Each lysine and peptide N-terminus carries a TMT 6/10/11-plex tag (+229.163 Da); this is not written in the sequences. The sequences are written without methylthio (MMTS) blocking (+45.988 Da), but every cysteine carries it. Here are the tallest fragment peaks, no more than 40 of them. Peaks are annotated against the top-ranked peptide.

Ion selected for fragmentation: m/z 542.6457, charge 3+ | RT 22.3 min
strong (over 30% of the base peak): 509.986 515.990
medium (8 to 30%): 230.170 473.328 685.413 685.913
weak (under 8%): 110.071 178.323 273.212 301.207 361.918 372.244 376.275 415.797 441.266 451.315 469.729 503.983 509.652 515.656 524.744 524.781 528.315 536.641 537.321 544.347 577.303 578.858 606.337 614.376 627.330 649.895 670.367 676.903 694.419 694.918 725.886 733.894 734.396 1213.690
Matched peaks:
mz,ion
230.170,cleaved tag
273.212,a1
301.207,b1
372.244,b2
376.275,y1
415.797,y3++
441.266,b3-H3PO4
451.315,y4++
473.328,y2
509.986,parent-H3PO4+++
528.315,b7-H3PO4++
536.641,parent-H2O+++
544.347,y6++
577.303,b7++
578.858,y7-H3PO4++
614.376,y8-H3PO4++
627.330,b5-H3PO4
Match: AAS[Phospho]GEAKPK (99%)
Calculated mass: 1624.9158 Da
Error: -0.3 ppm
Matched intensity: 57%
Bonds covered: 7 of 8
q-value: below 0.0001
Precursor neutral mass: 1624.915 Da
Order taken from the database: G4-E5

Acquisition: Sample: Mus musculus. Conditions of this sample: strain: C57BL/6J; material: quadriceps muscle; extract: TiO2 phosphopeptide enrichment (acetyl-lysine flow-through); sex: female; mixed groups: young, aged, aged + Corylin, pooled reference. Enzyme: trypsin. Data acquired on Orbitrap Fusion Lumos.